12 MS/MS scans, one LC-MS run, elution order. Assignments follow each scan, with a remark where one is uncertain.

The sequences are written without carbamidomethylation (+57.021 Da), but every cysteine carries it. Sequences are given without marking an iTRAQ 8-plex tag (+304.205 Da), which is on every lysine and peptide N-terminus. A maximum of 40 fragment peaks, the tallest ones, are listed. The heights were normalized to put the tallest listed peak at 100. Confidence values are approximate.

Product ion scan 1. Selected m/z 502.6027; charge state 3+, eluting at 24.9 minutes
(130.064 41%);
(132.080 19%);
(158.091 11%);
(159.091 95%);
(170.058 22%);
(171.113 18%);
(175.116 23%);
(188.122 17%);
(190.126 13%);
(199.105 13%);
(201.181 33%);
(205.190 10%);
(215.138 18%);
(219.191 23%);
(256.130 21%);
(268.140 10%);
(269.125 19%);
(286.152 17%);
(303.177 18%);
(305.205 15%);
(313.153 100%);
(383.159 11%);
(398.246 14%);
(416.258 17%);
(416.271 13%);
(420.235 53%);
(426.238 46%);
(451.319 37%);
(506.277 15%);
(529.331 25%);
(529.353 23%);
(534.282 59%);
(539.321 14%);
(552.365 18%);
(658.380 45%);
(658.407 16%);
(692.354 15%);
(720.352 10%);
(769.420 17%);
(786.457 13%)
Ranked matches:
1) DNWQELIQR (confidence 0.99)
Mods: only the fixed ones
Molecular formula: C59[13C]7H104N19[15N]O20
Calculated monoisotopic mass: 1504.7941 Da
Residues the ladder does not order: none
Fragment matches: {"158.091": "y1-NH3", "159.091": "W immonium", "175.116": "y1", "286.152": "y2-NH3", "303.177": "y2", "398.246": "y3-H2O", "416.258": "y3", "420.235": "b1", "506.277": "a2", "529.353": "y4", "534.282": "b2", "658.380": "y5", "692.354": "a3", "720.352": "b3", "769.420": "y6-NH3", "786.457": "y6"}

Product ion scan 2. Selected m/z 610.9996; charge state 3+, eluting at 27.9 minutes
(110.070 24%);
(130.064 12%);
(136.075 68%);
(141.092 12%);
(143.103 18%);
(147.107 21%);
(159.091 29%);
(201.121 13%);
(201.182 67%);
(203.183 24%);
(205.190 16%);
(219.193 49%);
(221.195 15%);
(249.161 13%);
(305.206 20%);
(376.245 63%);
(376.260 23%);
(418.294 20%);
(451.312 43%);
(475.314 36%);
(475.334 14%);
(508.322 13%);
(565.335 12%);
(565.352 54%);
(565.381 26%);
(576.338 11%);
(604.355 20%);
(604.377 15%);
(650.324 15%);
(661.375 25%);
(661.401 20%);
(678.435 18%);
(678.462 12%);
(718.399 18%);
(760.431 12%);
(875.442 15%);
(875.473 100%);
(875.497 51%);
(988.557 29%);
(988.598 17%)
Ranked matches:
1) EAAAALAAVEAQQQR (confidence 0.55)
Fragment matches: {"576.338": "b3", "718.399": "b5"}

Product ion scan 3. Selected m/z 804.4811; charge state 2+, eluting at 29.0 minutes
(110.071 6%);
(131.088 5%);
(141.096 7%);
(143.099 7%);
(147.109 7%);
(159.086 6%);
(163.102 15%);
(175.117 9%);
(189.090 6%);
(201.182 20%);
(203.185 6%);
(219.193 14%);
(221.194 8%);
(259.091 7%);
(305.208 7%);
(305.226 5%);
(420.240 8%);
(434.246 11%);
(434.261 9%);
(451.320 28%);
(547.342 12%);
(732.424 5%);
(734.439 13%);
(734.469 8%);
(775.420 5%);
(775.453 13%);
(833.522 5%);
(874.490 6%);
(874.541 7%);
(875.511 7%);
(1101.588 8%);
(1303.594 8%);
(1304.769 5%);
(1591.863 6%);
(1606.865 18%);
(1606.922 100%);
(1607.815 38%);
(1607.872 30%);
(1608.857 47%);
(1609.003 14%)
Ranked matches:
1) ELVEVPWK (confidence 0.90)
Mods: only the fixed ones
Molecular formula: C62[13C]14H122N16[15N]2O19
Calculated monoisotopic mass: 1606.9544 Da
Residues the ladder does not order: V3-E4, V5-W7
Fragment matches: {"434.261": "b1", "451.320": "y1", "547.342": "b2", "775.453": "b4", "833.522": "y4"}

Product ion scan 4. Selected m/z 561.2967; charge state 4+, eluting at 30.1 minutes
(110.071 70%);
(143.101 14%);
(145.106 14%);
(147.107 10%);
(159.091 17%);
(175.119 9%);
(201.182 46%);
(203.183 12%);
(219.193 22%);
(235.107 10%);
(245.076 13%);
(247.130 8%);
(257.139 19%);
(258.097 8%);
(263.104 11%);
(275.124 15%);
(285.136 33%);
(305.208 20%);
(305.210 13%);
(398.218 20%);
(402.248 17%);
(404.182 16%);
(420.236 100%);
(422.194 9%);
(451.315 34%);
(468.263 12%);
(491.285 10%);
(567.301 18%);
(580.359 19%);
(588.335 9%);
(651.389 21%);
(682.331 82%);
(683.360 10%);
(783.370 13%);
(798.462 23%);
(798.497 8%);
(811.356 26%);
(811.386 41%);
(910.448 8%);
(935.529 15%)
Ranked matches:
1) DFDEVLFHHFAEK (confidence 0.99)
Mods: only the fixed ones
Molecular formula: C91[13C]14H152N24[15N]2O28
Calculated monoisotopic mass: 2241.1680 Da
Residues the ladder does not order: L6-H8
Fragment matches: {"110.071": "H immonium", "245.076": "internal DE", "247.130": "internal HH-CO", "275.124": "internal HH", "305.210": "cleaved tag", "398.218": "internal LFH", "420.236": "b1", "422.194": "internal FHH", "451.315": "y1", "468.263": "y5++", "567.301": "b2", "580.359": "y2", "651.389": "y3", "682.331": "b3", "798.462": "y4", "811.386": "b4", "910.448": "b5", "935.529": "y5"}

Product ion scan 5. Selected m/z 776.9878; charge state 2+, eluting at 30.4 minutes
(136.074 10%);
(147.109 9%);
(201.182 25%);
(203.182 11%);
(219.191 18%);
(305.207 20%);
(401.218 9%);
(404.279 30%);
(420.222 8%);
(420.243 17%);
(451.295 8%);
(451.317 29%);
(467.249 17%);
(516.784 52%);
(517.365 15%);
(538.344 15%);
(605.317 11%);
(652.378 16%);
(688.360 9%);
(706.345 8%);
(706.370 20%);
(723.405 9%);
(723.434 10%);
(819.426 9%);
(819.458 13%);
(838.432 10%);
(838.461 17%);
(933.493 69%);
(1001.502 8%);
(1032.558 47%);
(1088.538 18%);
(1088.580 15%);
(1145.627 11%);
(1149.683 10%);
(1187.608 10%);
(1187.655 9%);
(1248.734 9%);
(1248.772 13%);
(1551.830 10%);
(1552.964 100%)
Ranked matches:
1) VLLTLEEK (confidence 0.90)
Mods: only the fixed ones
Molecular formula: C57[13C]14H125N15[15N]2O20
Calculated monoisotopic mass: 1551.9697 Da
Residues the ladder does not order: L3-E7
Fragment matches: {"404.279": "b1", "451.317": "y1", "517.365": "b2", "1149.683": "y7"}

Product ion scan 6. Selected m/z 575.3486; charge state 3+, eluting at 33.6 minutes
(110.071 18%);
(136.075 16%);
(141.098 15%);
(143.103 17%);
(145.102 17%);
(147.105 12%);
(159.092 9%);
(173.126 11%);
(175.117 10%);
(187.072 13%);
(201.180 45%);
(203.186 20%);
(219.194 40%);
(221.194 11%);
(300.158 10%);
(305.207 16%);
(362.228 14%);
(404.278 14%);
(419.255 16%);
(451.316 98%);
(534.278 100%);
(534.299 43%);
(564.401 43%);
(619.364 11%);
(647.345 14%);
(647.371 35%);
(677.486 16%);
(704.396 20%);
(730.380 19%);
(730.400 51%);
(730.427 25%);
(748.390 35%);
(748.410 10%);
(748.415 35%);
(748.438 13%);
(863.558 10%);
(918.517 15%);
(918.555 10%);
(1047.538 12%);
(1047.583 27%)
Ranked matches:
1) GGDLTIGELLK (confidence 0.85)
2) GGDLTLGELLK (confidence 0.15)
Mods: only the fixed ones
Molecular formula: C63[13C]14H134N18[15N]2O23
Calculated monoisotopic mass: 1723.0341 Da
Residues the ladder does not order: none
Fragment matches, taking the likeliest candidate: {"187.072": "internal GE", "300.158": "internal IGE", "362.228": "b1", "419.255": "b2", "451.316": "y1", "534.278": "b3", "564.401": "y2", "647.371": "b4", "677.486": "y3", "730.400": "b5-H2O", "748.415": "b5", "863.558": "y5", "918.517": "b7", "1047.583": "b8"}

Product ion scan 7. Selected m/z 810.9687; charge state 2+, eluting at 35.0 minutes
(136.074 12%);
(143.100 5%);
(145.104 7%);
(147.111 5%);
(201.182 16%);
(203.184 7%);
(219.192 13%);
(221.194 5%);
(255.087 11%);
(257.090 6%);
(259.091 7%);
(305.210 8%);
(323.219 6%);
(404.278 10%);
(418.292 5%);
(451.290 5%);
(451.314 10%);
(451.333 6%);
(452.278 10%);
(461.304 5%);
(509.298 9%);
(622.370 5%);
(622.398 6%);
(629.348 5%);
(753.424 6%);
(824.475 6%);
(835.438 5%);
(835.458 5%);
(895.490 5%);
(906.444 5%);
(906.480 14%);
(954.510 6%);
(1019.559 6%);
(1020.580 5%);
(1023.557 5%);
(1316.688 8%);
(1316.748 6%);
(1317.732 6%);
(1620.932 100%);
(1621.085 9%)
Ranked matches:
1) FGLMAAQFK (confidence 0.90)
Mods: only the fixed ones
Molecular formula: C62[13C]14H121N17[15N]2O17S
Calculated monoisotopic mass: 1619.9319 Da
Residues the ladder does not order: none
Fragment matches: {"305.210": "cleaved tag", "451.314": "y1", "452.278": "b1", "509.298": "b2", "622.398": "b3", "753.424": "b4", "824.475": "b5", "895.490": "b6", "1023.557": "b7", "1620.932": "p"}

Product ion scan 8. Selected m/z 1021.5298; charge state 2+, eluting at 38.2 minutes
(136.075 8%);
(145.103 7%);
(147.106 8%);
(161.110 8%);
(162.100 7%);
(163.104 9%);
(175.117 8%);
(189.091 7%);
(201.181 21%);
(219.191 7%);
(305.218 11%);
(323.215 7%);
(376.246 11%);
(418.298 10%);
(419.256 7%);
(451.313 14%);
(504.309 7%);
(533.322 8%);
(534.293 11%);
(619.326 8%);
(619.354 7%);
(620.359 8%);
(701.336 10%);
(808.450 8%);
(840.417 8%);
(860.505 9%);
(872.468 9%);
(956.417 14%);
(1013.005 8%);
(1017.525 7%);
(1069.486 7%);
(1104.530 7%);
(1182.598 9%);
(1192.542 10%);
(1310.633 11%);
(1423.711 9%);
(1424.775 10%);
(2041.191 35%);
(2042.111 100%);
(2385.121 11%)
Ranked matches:
1) AQDIQLLSYSEWER (confidence 0.99)
Mods: only the fixed ones
Molecular formula: C84[13C]7H140N23[15N]O29
Calculated monoisotopic mass: 2041.0423 Da
Residues the ladder does not order: S8-E13
Fragment matches: {"136.075": "Y immonium", "175.117": "y1", "376.246": "b1", "504.309": "b2", "619.326": "b3", "956.417": "y7", "1013.005": "p-NH3++", "1069.486": "y8", "1182.598": "y9", "1310.633": "y10", "1423.711": "y11"}

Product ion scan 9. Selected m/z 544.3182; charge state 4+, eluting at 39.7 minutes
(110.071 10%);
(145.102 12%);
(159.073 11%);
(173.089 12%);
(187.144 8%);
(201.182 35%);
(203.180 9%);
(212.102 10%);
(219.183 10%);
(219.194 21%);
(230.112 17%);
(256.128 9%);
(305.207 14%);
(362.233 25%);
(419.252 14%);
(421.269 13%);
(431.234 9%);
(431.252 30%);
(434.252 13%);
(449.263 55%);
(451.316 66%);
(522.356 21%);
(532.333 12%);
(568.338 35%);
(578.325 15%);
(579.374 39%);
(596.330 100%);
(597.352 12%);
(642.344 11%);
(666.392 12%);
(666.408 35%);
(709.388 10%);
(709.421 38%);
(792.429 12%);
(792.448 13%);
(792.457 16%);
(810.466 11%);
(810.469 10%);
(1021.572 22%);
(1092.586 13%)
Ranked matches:
1) GSFITATGALATLSGAK (confidence 0.99)
Mods: only the fixed ones
Molecular formula: C83[13C]14H164N24[15N]2O29
Calculated monoisotopic mass: 2173.2568 Da
Residues the ladder does not order: A6-L13
Fragment matches: {"212.102": "internal ATG-H2O", "230.112": "internal ATG", "362.233": "b1", "421.269": "a2", "431.252": "b2-H2O", "449.263": "b2", "451.316": "y1", "522.356": "y2", "568.338": "a3", "578.325": "b3-H2O", "579.374": "y3", "596.330": "b3", "666.408": "y4", "709.421": "b4", "792.457": "b5-H2O", "810.466": "b5", "1021.572": "b8-H2O", "1092.586": "b9-H2O"}

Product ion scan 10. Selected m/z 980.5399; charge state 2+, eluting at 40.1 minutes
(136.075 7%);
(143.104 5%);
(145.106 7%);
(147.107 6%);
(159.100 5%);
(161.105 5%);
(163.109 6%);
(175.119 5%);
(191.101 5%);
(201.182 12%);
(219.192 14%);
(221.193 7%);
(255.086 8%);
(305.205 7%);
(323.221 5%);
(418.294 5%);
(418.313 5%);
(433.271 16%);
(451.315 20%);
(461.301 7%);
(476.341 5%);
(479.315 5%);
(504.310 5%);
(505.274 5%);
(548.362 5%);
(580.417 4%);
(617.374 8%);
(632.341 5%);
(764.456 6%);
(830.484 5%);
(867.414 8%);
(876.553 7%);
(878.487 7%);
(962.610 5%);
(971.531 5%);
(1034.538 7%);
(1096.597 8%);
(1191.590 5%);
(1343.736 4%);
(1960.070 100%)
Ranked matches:
1) QALFNFAYSYK (confidence 0.99)
Mods: only the fixed ones
Molecular formula: C80[13C]14H138N20[15N]2O23
Calculated monoisotopic mass: 1959.0716 Da
Residues the ladder does not order: L3-F4, F6-A7, Y8-Y10
Fragment matches: {"136.075": "Y immonium", "433.271": "b1", "451.315": "y1", "504.310": "b2", "764.456": "b4", "878.487": "b5", "971.531": "p-H2O++", "1096.597": "b7", "1960.070": "p"}

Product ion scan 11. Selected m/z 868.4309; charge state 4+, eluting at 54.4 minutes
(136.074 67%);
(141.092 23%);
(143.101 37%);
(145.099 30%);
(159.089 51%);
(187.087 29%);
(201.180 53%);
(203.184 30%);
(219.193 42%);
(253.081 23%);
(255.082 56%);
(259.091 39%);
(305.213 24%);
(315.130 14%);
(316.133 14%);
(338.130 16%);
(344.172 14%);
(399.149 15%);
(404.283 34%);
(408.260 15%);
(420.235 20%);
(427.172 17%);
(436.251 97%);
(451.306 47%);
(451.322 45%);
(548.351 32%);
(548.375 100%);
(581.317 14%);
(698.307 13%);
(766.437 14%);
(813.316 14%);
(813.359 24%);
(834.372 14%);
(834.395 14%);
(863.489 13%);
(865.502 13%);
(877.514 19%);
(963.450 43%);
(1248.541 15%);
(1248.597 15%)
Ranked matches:
1) MPGEDEVADWQGQEWELYLDNLPK (confidence 0.60)
Fragment matches: {"136.074": "Y immonium", "159.089": "W immonium", "305.213": "cleaved tag", "315.130": "internal GQE", "408.260": "a1", "436.251": "b1", "451.322": "y1", "548.375": "y2", "834.395": "b5", "963.450": "b6", "1248.597": "b9"}

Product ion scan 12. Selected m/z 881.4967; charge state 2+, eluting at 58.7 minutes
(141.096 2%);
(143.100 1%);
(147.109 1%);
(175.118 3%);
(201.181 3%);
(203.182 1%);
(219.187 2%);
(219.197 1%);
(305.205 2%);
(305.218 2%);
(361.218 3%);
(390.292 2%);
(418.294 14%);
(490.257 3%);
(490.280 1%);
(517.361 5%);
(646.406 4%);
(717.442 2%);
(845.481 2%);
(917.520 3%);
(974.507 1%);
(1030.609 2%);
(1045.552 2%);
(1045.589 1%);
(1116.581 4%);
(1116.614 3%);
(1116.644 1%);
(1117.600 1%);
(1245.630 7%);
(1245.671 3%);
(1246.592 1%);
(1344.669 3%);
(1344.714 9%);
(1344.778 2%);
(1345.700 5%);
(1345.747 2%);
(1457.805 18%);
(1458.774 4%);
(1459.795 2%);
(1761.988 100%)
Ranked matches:
1) LVEAAELLEESVR (confidence 0.99)
Mods: only the fixed ones
Molecular formula: C70[13C]7H132N19[15N]O26
Calculated monoisotopic mass: 1760.9827 Da
Residues the ladder does not order: L8-E9, S11-V12
Fragment matches: {"175.118": "y1", "361.218": "y3", "418.294": "b1", "490.257": "y4", "517.361": "b2", "646.406": "b3", "717.442": "b4", "845.481": "y7", "917.520": "b6", "974.507": "y8", "1030.609": "b7", "1045.552": "y9", "1116.581": "y10", "1245.630": "y11", "1344.714": "y12", "1761.988": "p"}

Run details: The biological material was derived from Arachis hypogaea. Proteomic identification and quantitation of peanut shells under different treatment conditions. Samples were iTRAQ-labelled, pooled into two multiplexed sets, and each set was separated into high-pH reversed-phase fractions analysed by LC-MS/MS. For digestion, trypsin was used. What were the spectra measured on? TripleTOF 5600.